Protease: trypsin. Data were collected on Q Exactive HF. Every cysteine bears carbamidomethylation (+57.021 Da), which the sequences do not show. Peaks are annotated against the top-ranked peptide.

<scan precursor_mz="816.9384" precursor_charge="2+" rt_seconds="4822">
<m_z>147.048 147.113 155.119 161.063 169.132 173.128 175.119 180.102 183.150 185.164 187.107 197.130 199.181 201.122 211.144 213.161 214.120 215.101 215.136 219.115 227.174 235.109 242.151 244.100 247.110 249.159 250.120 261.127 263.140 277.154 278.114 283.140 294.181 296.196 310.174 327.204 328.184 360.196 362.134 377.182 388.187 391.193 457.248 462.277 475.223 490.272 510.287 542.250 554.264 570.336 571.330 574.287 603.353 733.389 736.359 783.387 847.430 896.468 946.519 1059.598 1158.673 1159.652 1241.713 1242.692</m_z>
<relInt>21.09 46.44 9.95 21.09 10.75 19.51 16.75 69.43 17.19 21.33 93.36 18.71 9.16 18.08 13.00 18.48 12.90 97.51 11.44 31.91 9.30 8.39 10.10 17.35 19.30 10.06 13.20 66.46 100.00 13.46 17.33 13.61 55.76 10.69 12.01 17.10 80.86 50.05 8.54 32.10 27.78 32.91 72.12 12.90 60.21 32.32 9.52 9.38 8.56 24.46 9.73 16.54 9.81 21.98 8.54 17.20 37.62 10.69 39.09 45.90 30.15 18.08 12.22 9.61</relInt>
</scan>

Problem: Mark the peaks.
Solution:
ion	m/z
y1 +K	147.113
y2 +F	294.181
y3 +Y	457.248
y4 +I	570.336
y5 +Y	733.389
y6 +N	847.430
y7 +V	946.519
y8 +L	1059.598
y9 +V	1158.673
b2 +DV	215.101
b3 +L	328.184
b4 +M(+15.99)	475.223
b5 +V	574.287
y2-NH3	277.154
y9-NH3++	571.330
b3-H2O	310.174
a2	187.107
int(VL-CO)	185.164
int(VL)	213.161
int(VN)	214.120
int(M(+15.99)V-CO)	219.115
int(M(+15.99)V)	247.110
int(NY-CO)	250.120
int(LM(+15.99))	261.127
int(NY)	278.114
int(LVN)	327.204
int(VLM(+15.99))	360.196
int(VNY)	377.182
int(NYIY)	554.264

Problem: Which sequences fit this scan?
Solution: DVLM(+15.99)VLVNYIYFK (firm)

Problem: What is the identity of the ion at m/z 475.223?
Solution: The ion b4 accounts for m/z 475.223: the first 4 residues (DVLM), charge 1+.

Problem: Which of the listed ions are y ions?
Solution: y1, y2, y3, y4, y5, y6, y7, y8 and y9.

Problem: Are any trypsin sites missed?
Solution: No missed sites.

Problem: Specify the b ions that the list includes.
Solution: b2, b3, b4 and b5.